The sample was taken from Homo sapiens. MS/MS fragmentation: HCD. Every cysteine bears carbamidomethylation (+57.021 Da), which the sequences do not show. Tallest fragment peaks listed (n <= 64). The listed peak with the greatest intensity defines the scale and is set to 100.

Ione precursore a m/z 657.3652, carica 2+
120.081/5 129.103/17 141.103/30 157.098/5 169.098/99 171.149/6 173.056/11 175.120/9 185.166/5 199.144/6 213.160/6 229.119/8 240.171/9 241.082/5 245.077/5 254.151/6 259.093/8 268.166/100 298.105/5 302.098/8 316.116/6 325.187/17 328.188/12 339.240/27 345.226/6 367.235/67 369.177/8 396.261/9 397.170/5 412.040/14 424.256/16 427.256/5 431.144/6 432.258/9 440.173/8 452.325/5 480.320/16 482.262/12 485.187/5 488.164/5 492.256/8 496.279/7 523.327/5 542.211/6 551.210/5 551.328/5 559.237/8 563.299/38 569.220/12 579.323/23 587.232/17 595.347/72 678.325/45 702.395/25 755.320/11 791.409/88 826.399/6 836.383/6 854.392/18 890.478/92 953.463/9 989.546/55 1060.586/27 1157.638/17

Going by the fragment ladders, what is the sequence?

The precursor is at m/z 657.3652, its charge is 2+, and its neutral mass is 1312.716 Da.

Take water plus a proton (19.018) as the start and read the y series from the C-terminus:
y1 175.120: +156.102 = R
y3 345.226: +170.106 = maybe A + V, or G + L/I; order not shown
y4 432.258: +87.032 = S
y5 563.299: +131.041 = M
y6 678.325: +115.026 = D
y7 791.409: +113.084 = L/I
y8 890.478: +99.069 = V
y9 989.546: +99.068 = V
y10 1060.586: +71.040 = A
y11 1157.638: +97.052 = P
Remaining mass between the last y ion and MH+: 156.09 = maybe R, or G + V; order not shown

The b ladder begins at 1.007 (a proton) and is read from the N-terminus:
b ion 157.098: +156.091 = maybe R, or G + V; order not shown
b ion 254.151: +97.053 = P
b ion 325.187: +71.036 = A
b ion 424.256: +99.069 = V
b ion 523.327: +99.071 = V

The steps fix [gap 156.091]PAVVLDMS[gap 170.106]R, where a mass stands for residues that they leave open. L is written for L/I.

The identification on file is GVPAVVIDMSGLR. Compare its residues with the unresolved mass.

GV accounts for the 156.091 gap (calc. 156.090).
GL accounts for the 170.106 gap (calc. 170.106).
Total: 1312.717 Da calculated, 1312.716 Da from the precursor.

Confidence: 0.99
Annotation:
- 175.120: y1 +R
- 345.226: y3 +GL
- 432.258: y4 +S
- 563.299: y5 +M
- 678.325: y6 +D
- 791.409: y7 +I
- 890.478: y8 +V
- 989.546: y9 +V
- 1060.586: y10 +A
- 1157.638: y11 +P
- 579.323: y11^2
- 157.098: b2 +GV
- 254.151: b3 +P
- 325.187: b4 +A
- 424.256: b5 +V
- 523.327: b6 +V
- 129.103: a2
- 396.261: a5
- 268.166: internal VPA
- 328.188: internal VID
- 367.235: internal VPAV
- 427.256: internal VVID
- 480.320: internal PAVVI
- 595.347: internal PAVVID